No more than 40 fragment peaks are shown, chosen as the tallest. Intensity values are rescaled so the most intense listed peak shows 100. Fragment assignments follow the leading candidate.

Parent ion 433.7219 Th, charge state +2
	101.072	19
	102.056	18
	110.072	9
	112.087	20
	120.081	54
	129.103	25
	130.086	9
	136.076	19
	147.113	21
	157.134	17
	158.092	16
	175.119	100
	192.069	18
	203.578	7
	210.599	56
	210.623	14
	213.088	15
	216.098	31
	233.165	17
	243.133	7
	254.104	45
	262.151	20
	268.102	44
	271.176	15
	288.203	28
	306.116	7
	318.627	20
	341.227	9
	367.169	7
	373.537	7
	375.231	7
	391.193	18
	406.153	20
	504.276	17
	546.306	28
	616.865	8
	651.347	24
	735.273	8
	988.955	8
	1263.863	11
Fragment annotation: 175.12 (y1), 120.08 (imm F), 216.10 (b2), 651.35 (y5), 112.09 (imm R-17), 262.15 (y2), 102.06 (imm E), 391.19 (y3), 504.28 (y4), 158.09 (y1-17)
Leading candidate: TNFLESR
Match probability: 99%
Elemental formula: C37H59N11O13
Monoisotopic mass: 865.4294 Da
Explained intensity: 38%
Backbone bonds with an ion: 5 of 6
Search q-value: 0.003
Protein: HPr kinase/phosphorylase (hprK, O34483)
Protein's organism: Bacillus subtilis

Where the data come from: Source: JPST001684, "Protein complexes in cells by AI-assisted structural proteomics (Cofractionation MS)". The biological source of the sample is Bacillus subtilis subsp. subtilis str. 168. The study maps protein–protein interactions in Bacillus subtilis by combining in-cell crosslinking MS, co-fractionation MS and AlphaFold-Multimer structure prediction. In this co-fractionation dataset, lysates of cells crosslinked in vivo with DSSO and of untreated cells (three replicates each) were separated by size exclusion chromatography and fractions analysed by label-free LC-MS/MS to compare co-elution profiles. Sample conditions: strain: 168. The enzyme used for digestion was trypsin. Instrument used: Q Exactive.